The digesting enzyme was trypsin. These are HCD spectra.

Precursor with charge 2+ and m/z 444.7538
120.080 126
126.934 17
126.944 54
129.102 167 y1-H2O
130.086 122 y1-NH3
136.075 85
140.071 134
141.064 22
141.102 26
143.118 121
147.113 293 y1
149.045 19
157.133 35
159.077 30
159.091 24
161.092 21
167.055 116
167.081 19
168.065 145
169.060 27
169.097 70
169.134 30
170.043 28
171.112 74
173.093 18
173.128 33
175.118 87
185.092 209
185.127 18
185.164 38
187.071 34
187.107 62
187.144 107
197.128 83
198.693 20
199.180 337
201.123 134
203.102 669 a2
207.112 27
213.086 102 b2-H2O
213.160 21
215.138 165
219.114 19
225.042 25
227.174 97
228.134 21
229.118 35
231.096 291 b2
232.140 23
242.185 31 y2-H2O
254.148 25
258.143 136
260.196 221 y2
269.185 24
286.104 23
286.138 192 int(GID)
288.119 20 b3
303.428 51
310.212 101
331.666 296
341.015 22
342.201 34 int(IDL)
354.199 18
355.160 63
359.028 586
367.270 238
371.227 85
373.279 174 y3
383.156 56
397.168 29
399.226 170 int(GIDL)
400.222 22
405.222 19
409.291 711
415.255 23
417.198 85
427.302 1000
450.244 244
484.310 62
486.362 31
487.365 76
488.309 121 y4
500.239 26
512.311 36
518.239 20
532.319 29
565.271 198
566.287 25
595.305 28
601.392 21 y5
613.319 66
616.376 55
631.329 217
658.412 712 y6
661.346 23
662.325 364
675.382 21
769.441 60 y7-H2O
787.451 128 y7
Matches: {"TEGIDLLK": "99%"}
Formula: C39H69N9O14
Monoisotopic mass: 887.4964 Da
Intensity explained: 31%
Order not shown by the fragments: none